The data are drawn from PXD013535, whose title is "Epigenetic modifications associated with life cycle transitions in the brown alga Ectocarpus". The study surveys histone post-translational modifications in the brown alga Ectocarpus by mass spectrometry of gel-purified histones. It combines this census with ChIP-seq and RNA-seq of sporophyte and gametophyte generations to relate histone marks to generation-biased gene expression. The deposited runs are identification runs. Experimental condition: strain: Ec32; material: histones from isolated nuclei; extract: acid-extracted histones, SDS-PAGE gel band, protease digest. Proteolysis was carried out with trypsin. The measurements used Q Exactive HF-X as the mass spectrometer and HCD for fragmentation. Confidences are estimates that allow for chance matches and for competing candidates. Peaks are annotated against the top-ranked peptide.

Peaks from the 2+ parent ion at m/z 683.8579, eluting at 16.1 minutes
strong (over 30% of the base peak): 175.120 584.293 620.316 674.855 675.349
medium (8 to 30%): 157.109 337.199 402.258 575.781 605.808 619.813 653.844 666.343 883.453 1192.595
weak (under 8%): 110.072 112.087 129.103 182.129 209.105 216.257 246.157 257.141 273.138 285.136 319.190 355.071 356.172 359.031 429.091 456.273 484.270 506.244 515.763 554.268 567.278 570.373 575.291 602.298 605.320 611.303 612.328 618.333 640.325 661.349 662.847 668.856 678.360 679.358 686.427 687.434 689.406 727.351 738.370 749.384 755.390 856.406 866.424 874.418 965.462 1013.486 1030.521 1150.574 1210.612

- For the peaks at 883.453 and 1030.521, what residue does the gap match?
  The residue mass of phenylalanine (F) is 147.068, which matches the gap of 147.068.

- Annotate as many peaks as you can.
  y1 +R	175.120
y3 +AR	402.258
y5 +SE	618.333
y6 +H	755.390
y8 +GA	883.453
y9 +F	1030.521
y9++	515.763
y10++ +H	584.293
y11++ +A	619.813
b3 +KAH	337.199
b4 +F	484.270
b6 +GA	612.328
b7 +H	749.384
b9 +SE	965.462
b11 +AR	1192.595
y1-H2O	157.109
y6-NH3	738.370
y8-NH3	866.424
y9-NH3	1013.486
y10-H2O++	575.291
y10-NH3++	575.781
y11-NH3++	611.303
b2-H2O	182.129
b3-H2O	319.190
a4	456.273
parent-H2O++	674.855
parent-NH3++	675.349
AH internal	209.105
HF-CO internal	257.141
HF internal	285.136
AHF internal	356.172
imm. H	110.072
imm. R-NH3	112.087

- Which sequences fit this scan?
  KAHFGAHSEARR
Match confidence: high